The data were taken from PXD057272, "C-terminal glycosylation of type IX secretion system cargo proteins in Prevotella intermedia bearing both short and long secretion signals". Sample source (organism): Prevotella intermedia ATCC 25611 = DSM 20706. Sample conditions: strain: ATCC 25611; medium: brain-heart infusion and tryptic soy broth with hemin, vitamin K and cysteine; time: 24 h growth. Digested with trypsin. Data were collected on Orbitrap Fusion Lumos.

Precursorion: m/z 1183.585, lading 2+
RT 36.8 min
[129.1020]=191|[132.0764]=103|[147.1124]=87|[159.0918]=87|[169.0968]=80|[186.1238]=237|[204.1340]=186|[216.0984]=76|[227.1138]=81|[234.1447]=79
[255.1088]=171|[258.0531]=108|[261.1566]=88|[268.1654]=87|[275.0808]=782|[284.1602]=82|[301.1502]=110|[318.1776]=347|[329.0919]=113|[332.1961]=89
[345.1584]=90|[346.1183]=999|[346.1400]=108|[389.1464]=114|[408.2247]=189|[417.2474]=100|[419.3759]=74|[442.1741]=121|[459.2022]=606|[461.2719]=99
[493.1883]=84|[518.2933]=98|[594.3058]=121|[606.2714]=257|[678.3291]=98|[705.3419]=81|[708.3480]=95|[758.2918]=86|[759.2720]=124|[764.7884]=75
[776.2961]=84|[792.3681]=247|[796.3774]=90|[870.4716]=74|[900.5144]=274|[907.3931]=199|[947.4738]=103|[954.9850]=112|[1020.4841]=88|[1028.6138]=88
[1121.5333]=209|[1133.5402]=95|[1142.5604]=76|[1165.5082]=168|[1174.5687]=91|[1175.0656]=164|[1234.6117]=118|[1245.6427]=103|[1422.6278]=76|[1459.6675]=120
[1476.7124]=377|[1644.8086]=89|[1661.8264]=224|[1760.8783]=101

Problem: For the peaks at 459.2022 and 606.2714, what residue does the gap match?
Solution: Difference 147.0692, in line with phenylalanine (F) (residue mass 147.0684).

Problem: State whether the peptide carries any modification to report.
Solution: Yes. The peptide carries the following: carbamidomethylation on C2, carbamidomethylation on K7 and carbamidomethylation on C16.

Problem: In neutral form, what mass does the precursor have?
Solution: From (m/z − 1.00728) × 2 we get 2365.155 Da.

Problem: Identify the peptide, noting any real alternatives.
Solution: NC[Carbamidomethyl]AIFVK[Carbamidomethyl]GANLTIDNC[Carbamidomethyl]TVNGK (probable, 90%)

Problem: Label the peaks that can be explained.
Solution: 346.12 b3, 275.08 b2, 459.20 b4, 1476.71 y14, 318.18 y3, 606.27 b5, 792.37 y7, 186.12 y2-H2O, 1661.83 y15, 1121.53 y10, 907.39 y8, 129.10 y1-H2O, 204.13 y2, 1175.07 prec-NH3^2+, 442.17 b4-NH3, 1234.61 y11, 329.09 b3-NH3, 301.15 y3-NH3, 258.05 b2-NH3, 947.47 b8, 1245.64 b11, 417.25 y4, 518.29 y5, 678.33 y6, 1174.57 prec-H2O^2+, 345.16 C[Carbamidomethyl]AI internal, 1644.81 y15-NH3, 332.20 AIF internal, 1020.48 y9, 147.11 y1, 705.34 b6

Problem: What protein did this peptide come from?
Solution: Peptidase (PIOMA14_II_0413, A0A0S3UN39), residues 129 to 149 (shared; other genes: 11).

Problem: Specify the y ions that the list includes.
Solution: y1, y2, y3, y4, y5, y6, y7, y8, y9, y10, y11, y14 and y15.

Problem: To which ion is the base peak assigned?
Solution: Identity of m/z 346.1183: b3 - the first 3 residues (NCA), charge 1+.

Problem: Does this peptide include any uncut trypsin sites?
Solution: No, none.